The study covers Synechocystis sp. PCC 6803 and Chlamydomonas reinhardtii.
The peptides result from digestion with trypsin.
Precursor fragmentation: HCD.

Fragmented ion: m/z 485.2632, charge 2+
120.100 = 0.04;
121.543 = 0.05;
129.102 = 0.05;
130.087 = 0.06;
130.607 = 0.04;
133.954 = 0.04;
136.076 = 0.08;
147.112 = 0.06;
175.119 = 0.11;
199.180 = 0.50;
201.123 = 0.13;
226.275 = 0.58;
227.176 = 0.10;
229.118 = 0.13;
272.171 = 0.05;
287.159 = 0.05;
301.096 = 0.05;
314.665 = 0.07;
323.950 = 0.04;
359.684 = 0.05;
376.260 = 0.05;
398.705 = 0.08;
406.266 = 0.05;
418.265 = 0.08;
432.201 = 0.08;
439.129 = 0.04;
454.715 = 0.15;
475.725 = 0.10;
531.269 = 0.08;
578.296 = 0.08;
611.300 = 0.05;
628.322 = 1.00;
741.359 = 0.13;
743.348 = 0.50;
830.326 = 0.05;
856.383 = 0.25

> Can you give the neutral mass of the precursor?
A neutral mass of 968.512 Da follows from (m/z − 1.00728) × 2.

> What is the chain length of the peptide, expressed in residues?
Peptide length = 8 residues.

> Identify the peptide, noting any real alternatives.
LIDPVC[Carbamidomethyl]PR [0.99]

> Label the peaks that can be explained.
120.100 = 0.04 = unassigned;
121.543 = 0.05 = unassigned;
129.102 = 0.05 = unassigned;
130.087 = 0.06 = unassigned;
130.607 = 0.04 = unassigned;
133.954 = 0.04 = unassigned;
136.076 = 0.08 = unassigned;
147.112 = 0.06 = unassigned;
175.119 = 0.11 = y1;
199.180 = 0.50 = a2;
201.123 = 0.13 = int ID-CO;
226.275 = 0.58 = unassigned;
227.176 = 0.10 = b2;
229.118 = 0.13 = int ID;
272.171 = 0.05 = y2;
287.159 = 0.05 = unassigned;
301.096 = 0.05 = unassigned;
314.665 = 0.07 = y5++;
323.950 = 0.04 = unassigned;
359.684 = 0.05 = unassigned;
376.260 = 0.05 = unassigned;
398.705 = 0.08 = unassigned;
406.266 = 0.05 = unassigned;
418.265 = 0.08 = unassigned;
432.201 = 0.08 = y3;
439.129 = 0.04 = unassigned;
454.715 = 0.15 = unassigned;
475.725 = 0.10 = unassigned;
531.269 = 0.08 = y4;
578.296 = 0.08 = unassigned;
611.300 = 0.05 = y5-NH3;
628.322 = 1.00 = y5;
741.359 = 0.13 = unassigned;
743.348 = 0.50 = y6;
830.326 = 0.05 = unassigned;
856.383 = 0.25 = unassigned

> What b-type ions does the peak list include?
b2.

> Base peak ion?
m/z 628.322 = y5; the last 5 residues (PVCPR), charge 1+.

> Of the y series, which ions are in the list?
y1, y2, y3, y4, y5 and y6.

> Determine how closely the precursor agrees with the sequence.
Against the calculated m/z of 485.2629, the error is +0.5 ppm.